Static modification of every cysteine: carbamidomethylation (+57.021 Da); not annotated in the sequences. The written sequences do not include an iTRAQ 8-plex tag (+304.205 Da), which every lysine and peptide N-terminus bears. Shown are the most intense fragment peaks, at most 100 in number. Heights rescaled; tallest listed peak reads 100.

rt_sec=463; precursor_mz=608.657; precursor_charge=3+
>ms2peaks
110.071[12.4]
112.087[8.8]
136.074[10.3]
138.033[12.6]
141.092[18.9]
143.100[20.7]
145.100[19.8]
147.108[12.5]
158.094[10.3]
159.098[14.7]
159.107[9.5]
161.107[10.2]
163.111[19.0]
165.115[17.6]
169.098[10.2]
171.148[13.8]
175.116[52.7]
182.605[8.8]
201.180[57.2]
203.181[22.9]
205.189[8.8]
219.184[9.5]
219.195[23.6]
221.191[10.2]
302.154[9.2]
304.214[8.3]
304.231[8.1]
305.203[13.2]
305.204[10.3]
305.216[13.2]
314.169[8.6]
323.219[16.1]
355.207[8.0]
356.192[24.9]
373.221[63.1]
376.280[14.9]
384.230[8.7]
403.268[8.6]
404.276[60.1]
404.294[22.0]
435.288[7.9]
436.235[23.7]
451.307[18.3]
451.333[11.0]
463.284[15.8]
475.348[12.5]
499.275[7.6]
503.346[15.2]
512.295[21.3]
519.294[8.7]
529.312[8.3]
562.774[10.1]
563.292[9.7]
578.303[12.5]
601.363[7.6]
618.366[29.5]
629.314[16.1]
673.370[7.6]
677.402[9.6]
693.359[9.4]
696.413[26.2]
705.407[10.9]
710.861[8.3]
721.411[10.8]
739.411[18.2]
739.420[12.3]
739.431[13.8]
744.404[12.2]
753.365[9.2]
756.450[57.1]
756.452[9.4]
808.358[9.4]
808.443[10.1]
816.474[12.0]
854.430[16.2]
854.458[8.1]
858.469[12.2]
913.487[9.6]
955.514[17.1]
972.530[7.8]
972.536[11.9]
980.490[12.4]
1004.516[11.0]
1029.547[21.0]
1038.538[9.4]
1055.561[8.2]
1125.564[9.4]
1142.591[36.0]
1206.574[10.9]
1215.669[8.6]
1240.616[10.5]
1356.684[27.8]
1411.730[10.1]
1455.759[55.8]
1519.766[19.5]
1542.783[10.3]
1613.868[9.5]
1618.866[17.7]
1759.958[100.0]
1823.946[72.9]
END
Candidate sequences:
#1 VVDSM(ox)TDNLRPTR (99%)
Molecular formula: C68[13C]7H130N23[15N]O26S | Calculated monoisotopic mass: 1822.9514 Da | Bonds covered: 10 of 12 | Order taken from the database: N8-L9, P11-T12
Fragment assignments: imm. R-NH3 112.087, y1-NH3 158.094, y1 175.116, y3-H2O 355.207, y3-NH3 356.192, y3 373.221, a1 376.280, internal-NLR 384.230, b1 404.276, y7++ 436.235, a2 475.348, b2 503.346, y4-NH3 512.295, y4 529.312, b3 618.366, a4 677.402, b4 705.407, y6-NH3 739.420, y6 756.450, y7-NH3 854.458, y8 972.530, y10 1206.574, p 1823.946

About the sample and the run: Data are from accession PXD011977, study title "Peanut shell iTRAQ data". Organism(s): Arachis hypogaea. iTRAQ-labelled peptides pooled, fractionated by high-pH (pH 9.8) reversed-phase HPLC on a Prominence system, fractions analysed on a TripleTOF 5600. Sample details: run type: fraction series; material: shell; extract: high-pH reversed-phase peptide fraction; itraq channels: mixed treatment conditions. Digest: trypsin. Tandem mass spectra were obtained on TripleTOF 5600.